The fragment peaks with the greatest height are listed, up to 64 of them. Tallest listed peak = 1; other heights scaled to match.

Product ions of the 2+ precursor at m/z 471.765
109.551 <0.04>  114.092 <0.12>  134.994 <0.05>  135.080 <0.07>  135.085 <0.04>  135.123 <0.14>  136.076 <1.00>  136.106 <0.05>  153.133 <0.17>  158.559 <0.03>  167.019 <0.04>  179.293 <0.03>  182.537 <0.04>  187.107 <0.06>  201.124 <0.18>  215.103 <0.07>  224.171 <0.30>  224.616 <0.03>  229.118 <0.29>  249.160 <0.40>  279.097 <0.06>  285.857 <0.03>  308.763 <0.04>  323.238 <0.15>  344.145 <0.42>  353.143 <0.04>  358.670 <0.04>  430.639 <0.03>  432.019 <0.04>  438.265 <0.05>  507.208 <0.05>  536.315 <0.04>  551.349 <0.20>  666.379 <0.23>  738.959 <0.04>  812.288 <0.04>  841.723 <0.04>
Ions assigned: 153.133: y1 +K[Label:13C(6)] | 224.171: y2 +A | 323.238: y3 +V | 438.265: y4 +D | 551.349: y5 +I | 666.379: y6 +D | 135.123: y1-H2O | 136.106: y1-NH3 | 249.160: a2 | 187.107: int(DV-CO) | 201.124: int(DI-CO) | 215.103: int(DV) | 229.118: int(DI) | 279.097: int(YD) | 344.145: int(DID) | 507.208: int(YDID) | 136.076: imm Y
Putative IDs:
1. LYDIDVAK[Label:13C(6)] (99%)
Formula: C37[13C]6H69N9O14
Calculated mass: 941.5165 Da
Explained intensity: 82%
Backbone bonds with an ion: 6 of 7
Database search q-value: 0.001
Protein match: Large ribosomal subunit protein uL23 (Rpl23a, P62751)
Position in protein: 116-123
Taxon: Mus musculus
Observed mass: 941.515 Da
Order taken from the database: L1-Y2

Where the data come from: Sample origin: Mus musculus. Conditions of this sample: treatment: germ-free. Proteolytic enzyme: trypsin. Frag. method: HCD.